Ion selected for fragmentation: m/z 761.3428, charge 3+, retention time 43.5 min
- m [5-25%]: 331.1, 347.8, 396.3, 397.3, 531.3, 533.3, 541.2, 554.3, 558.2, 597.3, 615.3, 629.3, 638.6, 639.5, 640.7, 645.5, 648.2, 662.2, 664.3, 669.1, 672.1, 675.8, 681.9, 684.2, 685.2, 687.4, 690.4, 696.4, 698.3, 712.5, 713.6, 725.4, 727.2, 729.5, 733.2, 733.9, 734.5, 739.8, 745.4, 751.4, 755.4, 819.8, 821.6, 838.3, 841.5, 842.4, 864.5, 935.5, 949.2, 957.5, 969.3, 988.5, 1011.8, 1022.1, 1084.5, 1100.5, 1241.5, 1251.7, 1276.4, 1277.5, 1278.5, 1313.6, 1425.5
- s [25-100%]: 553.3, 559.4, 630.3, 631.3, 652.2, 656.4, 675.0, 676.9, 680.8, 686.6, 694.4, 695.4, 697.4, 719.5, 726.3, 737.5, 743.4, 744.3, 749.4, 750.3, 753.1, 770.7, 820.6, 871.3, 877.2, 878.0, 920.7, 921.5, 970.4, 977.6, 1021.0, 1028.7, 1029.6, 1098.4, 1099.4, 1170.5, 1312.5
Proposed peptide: QPGC(+57.02)SNVC(+57.02)FDEFFPVSHVR
Confidence: 0.99
Monoisotopic mass: 2281.0045 Da; Intensity explained: 20%; Backbone bonds with an ion: 11 of 18; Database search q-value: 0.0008; Order taken from the database: Q1-P2, G3-C4, F9-D10, V15-R19
Assignments:
| m/z | ion |
|---|---|
| 597.3 | y5 |
| 694.4 | y6 |
| 347.8 | y6 2+ |
| 841.5 | y7 |
| 988.5 | y8 |
| 559.4 | y9 2+ |
| 690.4 | y11 2+ |
| 770.7 | y12 2+ |
| 819.8 | y13 2+ |
| 877.2 | y14 2+ |
| 920.7 | y15 2+ |
| 686.6 | y17 3+ |
| 743.4 | b7 |
| 695.4 | y6 isotope |
| 842.4 | y7 isotope |

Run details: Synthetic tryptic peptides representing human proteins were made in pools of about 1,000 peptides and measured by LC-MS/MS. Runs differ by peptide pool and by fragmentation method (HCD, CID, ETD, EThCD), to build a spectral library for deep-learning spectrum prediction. The sample: run type: standard; material: synthetic tryptic peptide pool. Setup: Orbitrap Fusion ETD, CID. Fragment masses are of low resolution, good to about 0.5 m/z. Origin: chemical peptide synthesis.